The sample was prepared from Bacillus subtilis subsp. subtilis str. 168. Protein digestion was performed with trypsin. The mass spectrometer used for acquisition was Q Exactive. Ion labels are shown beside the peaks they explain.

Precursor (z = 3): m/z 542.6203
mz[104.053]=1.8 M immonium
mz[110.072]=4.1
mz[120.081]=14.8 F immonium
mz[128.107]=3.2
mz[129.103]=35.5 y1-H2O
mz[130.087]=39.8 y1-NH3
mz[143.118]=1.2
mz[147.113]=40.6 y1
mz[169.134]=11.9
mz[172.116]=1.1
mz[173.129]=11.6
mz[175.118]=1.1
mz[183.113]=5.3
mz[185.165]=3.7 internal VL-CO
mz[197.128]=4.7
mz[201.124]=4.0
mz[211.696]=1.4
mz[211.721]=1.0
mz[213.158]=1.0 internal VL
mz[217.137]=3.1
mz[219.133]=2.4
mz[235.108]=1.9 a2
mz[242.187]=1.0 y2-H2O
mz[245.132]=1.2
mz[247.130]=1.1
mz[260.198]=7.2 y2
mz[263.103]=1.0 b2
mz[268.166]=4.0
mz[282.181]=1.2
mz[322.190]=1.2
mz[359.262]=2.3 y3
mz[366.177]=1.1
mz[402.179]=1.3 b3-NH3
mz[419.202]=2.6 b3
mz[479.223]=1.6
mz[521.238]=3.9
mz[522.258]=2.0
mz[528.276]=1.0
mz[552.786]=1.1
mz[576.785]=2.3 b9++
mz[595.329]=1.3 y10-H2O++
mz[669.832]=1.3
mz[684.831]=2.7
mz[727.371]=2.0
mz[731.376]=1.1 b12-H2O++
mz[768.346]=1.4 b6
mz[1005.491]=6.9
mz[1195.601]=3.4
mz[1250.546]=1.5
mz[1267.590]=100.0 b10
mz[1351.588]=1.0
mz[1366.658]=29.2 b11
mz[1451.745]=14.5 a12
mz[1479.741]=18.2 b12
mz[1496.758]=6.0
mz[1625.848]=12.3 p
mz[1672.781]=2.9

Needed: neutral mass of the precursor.
From (m/z − 1.00728) × 3 we get 1624.839 Da.

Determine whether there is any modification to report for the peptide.
No, there is none to report.

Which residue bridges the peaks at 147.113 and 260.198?
Observed difference: 113.085. Matching residue: leucine or isoleucine (L/I). Residue mass: 113.084.

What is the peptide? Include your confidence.
FDRFMALRDDVLK
Confidence: 99%
Competing matches: none found

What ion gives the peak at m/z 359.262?
m/z 359.262 is due to y3, that is, the last 3 residues (VLK), charge 1+.

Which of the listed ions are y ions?
y1, y2 and y3.

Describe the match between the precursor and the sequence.
The error is -0.3 ppm relative to the theoretical m/z of 542.6205.

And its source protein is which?
Isoleucine--tRNA ligase (ileS, Q45477), residues 799 to 811.